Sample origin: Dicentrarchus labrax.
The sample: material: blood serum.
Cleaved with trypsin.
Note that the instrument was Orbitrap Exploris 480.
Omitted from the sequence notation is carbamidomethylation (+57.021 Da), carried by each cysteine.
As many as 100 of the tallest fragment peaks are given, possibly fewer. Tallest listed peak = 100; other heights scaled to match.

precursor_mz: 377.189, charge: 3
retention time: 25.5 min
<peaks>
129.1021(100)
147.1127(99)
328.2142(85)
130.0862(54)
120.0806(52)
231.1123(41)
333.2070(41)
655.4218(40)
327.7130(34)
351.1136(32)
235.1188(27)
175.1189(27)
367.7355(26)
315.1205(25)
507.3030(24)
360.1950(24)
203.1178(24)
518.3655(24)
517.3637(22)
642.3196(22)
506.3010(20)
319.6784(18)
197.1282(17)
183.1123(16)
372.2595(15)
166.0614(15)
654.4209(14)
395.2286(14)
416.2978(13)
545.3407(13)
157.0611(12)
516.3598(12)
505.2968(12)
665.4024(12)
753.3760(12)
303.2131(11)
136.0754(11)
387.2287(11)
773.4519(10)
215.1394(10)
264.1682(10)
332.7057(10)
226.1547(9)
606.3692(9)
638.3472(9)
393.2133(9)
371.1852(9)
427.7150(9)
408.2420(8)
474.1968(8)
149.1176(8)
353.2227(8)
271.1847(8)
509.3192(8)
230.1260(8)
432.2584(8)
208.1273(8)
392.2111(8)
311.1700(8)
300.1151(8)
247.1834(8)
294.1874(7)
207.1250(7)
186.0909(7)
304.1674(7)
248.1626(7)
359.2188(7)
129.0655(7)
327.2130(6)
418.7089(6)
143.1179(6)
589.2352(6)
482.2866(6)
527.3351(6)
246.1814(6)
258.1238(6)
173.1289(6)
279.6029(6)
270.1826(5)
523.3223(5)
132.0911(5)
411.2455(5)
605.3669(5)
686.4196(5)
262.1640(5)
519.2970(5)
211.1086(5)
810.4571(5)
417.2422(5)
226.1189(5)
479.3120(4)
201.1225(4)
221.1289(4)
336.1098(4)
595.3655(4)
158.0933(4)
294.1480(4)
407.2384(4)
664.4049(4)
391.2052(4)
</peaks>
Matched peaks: y1 +K 147.1127 | y2 +T 248.1626 | y3 +F 395.2286 | y4 +K 523.3223 | y4^2+ 262.1640 | y5 +D 638.3472 | y5^2+ 319.6784 | y6 +N[Deamidated] 753.3760 | y7^2+ +T 427.7150 | y1-H2O 129.1021 | y1-NH3 130.0862 | y4-NH3 506.3010 | y7-H2O^2+ 418.7089 | b2-H2O 258.1238 | b4-H2O 474.1968 | parent-H2O^3+ 371.1852 | Imm-F 120.0806
Proposed sequence: QFTN[Deamidated]DKFTK
P(correct): 99%
Elemental formula: C51H76N12O17
Calculated mass: 1128.5451 Da
Intensity explained: 29%
Backbone bonds with an ion: 7 of 8
Protein: Hephaestin (cp, A0A8C4EIT7)
Residues: 771-779
Protein's organism: Dicentrarchus labrax
Observed mass: 1128.545 Da